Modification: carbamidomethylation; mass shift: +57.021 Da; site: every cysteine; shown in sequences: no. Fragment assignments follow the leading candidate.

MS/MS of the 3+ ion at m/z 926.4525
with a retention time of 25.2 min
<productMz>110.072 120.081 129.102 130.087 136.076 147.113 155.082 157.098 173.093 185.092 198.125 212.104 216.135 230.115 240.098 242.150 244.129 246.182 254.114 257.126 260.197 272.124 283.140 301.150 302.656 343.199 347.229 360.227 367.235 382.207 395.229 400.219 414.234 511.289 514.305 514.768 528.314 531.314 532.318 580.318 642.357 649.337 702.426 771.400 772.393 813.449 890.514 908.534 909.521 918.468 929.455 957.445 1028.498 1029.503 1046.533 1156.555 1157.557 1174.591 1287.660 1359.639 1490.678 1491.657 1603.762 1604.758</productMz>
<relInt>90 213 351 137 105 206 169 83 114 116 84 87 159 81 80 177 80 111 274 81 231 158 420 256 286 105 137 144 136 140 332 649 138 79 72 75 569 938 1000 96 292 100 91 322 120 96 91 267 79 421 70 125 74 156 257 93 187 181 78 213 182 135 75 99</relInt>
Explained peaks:
y1	147.113
y2	246.182
y3	360.227
y4++	216.135
y5	528.314
y6	642.357
y7	771.400
y8	918.468
y9	1046.533
y10	1174.591
y11	1287.660
b2	173.093
b3	301.150
b4	414.234
b8	957.445
b12	1359.639
b13	1490.678
b14	1603.762
y1-H2O	129.102
y1-NH3	130.087
y3-NH3	343.199
y5-NH3	511.289
y9-NH3	1029.503
y9-H2O++	514.768
y10-NH3	1157.557
b2-H2O	155.082
b3-H2O	283.140
a8	929.455
internal PS-CO	157.098
internal PS	185.092
internal NP	212.104
internal TQ	230.115
internal QL	242.150
internal QQ	257.126
internal PANV	382.207
imm H	110.072
imm F	120.081
imm Y	136.076
b14 isotope	1604.758
Rank 1: ATQLYENHPSAFMLQQFENPANVK (confidence 0.99)
Mods: none
Chemical formula: C124H185N33O38S
Monoisotopic mass: 2776.3279 Da
Mass error: +2.8 ppm
Cleavages seen: 16 of 23
Protein match: Cysteine synthase (LOC100835065, I1IVG1)
Species: Brachypodium distachyon
Observed mass: 2776.336 Da

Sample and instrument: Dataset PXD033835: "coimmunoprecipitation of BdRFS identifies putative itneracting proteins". The specimen is from Brachypodium distachyon. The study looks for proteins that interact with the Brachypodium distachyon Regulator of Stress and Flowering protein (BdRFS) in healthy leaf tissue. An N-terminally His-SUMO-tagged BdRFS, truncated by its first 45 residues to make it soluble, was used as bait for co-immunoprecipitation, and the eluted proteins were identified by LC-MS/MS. Sample conditions: material: leaf; health: healthy; extract: co-immunoprecipitation eluate, in-gel trypsin digest. Proteins were cut into peptides with trypsin. Spectra from Q Exactive HF, fragmentation method HCD.